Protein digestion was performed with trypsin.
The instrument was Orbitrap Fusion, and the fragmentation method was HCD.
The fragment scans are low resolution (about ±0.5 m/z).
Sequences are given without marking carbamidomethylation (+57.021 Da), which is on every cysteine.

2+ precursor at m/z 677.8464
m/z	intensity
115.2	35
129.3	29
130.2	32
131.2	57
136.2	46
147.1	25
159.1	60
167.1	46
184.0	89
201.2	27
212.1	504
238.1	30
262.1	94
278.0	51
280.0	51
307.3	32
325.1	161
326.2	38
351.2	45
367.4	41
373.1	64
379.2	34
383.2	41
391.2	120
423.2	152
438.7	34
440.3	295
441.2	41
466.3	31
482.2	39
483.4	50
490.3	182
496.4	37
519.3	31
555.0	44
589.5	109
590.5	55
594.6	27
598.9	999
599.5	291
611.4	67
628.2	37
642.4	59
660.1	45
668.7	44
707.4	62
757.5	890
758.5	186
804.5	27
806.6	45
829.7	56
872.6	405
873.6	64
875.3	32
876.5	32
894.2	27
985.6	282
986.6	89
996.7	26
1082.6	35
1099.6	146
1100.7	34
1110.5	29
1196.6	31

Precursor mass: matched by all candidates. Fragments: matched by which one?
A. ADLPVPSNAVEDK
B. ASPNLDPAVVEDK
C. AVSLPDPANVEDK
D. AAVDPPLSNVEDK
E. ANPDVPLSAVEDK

The answer is B, ASPNLDPAVVEDK.

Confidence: 0.99
Peak identities:
130.2	y1-NH3+
131.2	a2+
147.1	y1+
159.1	b2+
238.1	b3-H2O+
262.1	y2+
391.2	y3+
466.3	b5-NH3+
483.4	b5+
490.3	y4+
589.5	y5+
590.5	y5+ isotope
598.9	y11++
757.5	y7+
758.5	y7+ isotope
872.6	y8+
873.6	y8+ isotope
985.6	y9+
986.6	y9+ isotope
1082.6	y10-NH3+
1099.6	y10+
1100.7	y10+ isotope
1196.6	y11+